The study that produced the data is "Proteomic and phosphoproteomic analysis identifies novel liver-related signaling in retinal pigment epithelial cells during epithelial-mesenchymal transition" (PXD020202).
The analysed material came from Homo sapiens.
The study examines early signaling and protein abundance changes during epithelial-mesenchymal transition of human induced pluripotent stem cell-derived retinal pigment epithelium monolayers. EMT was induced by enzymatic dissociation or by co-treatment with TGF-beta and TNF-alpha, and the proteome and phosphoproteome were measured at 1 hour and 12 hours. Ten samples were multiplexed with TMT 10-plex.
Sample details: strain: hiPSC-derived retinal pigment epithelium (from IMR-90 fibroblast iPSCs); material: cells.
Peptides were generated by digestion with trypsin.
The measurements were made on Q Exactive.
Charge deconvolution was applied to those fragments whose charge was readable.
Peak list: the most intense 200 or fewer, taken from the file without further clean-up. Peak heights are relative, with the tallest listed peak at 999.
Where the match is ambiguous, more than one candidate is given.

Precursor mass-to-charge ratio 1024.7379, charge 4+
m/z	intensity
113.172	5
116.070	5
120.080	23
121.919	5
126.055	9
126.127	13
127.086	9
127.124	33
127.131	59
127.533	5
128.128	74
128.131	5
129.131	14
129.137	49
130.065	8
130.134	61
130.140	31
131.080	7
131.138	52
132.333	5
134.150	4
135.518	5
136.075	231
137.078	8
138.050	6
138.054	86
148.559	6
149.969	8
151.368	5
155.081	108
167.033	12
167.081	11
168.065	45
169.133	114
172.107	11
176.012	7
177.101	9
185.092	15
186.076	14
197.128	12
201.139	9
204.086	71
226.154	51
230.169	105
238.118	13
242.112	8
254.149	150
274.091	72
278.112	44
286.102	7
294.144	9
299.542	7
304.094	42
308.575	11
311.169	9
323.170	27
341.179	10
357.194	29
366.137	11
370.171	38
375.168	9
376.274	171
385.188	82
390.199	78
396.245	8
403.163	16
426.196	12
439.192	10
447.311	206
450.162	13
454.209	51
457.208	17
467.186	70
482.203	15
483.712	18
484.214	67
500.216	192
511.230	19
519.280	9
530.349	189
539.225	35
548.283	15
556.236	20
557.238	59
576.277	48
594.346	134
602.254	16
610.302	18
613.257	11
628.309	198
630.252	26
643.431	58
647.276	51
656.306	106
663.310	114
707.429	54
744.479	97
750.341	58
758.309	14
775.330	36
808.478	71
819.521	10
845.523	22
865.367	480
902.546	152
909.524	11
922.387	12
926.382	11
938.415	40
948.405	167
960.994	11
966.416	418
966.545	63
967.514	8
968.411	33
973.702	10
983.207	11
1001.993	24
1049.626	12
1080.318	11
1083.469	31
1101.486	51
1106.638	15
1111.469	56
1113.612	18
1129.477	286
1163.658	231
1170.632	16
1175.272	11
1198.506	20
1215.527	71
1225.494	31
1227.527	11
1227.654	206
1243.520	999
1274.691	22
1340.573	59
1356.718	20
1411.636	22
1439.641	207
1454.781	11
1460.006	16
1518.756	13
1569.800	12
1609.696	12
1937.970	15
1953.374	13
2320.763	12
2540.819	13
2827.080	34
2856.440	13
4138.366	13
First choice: (+229.16)-C(+57.02)WSSDTYNPVPGVMDGVPSANNYQGGFGTTLM(+15.99)AK(+229.16) (confident)
Elemental formula: C173[13C]8H273N43[15N]2O57S3
Error: +0.2 ppm
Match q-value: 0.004
Organism: Homo sapiens
Order not fixed by the main ion series: P11-Q24
Identified fragments:
ion	m/z
y1	376.27
y2	447.31
y3	594.35
y4	707.43
y5	808.48
y6	909.52
y7	966.55
y8	1113.61
y9	1170.63
y10	1227.65
b1	390.20
b2	576.28
b3	663.31
b4	750.34
b5	865.37
b6	966.42
b7	1129.48
b8	1243.52
b9	1340.57
b10	1439.64
y3-CH4SO	530.35
y4-CH4SO	643.43
y5-CH4SO	744.48
y6-CH4SO	845.52
y7-CH4SO	902.55
y9-CH4SO	1106.64
y10-CH4SO	1163.66
y12-CH4SO	1454.78
b6-H2O	948.41
b7-H2O	1111.47
a2	548.28
a6	938.42
a7	1101.49
a8	1215.53
a10	1411.64
internal PG-CO	127.09
internal PG	155.08
internal PS-H2O	167.08
internal PV-CO	169.13
internal PS	185.09
internal PV	197.13
internal VPG	254.15
internal YN	278.11
internal MDG	304.09
internal NPV	311.17
internal GVPS	341.18
internal PSAN	370.17
internal PGVM	385.19
internal GVMD	403.16
internal PSANN	484.21
internal PGVMD	500.22
internal PGVMDG	557.24
internal PSANNY	647.28
immonium F	120.08
immonium Y	136.08
whole tag	230.17
reporter ion	126.13
reporter ion	127.12
reporter ion	127.13
reporter ion	128.13
reporter ion	128.13
reporter ion	129.13
reporter ion	129.14
reporter ion	130.13
reporter ion	130.14
reporter ion	131.14
immonium Y 13C	137.08